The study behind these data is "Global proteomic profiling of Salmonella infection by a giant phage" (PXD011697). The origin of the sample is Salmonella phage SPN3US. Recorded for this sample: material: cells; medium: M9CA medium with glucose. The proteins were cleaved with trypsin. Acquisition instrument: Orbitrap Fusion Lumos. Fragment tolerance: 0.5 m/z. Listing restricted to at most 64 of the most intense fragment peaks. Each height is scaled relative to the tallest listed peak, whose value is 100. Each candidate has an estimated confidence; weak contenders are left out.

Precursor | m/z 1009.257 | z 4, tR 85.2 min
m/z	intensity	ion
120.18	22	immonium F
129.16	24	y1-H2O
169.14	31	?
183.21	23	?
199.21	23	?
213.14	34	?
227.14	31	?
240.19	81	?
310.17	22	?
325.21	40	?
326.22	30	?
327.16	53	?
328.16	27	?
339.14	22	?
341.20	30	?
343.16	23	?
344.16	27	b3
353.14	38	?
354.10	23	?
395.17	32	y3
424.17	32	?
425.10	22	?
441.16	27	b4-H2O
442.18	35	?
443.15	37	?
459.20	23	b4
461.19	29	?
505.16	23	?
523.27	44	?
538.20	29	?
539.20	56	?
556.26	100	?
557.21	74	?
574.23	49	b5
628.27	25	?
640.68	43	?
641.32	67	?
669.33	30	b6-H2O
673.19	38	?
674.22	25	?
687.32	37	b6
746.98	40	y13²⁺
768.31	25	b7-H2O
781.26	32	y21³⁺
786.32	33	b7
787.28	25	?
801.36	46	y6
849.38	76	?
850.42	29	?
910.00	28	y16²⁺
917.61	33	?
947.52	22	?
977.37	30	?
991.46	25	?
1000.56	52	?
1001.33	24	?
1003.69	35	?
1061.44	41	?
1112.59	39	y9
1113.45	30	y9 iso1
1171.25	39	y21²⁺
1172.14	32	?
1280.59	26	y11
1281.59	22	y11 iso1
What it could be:
1. LTEDDIVPAAIPENTNPPLTNPNDPDPAPVDH[Carbamidomethyl]VITFK	less likely, 35%
2. another sequence or form	more likely than not, 65%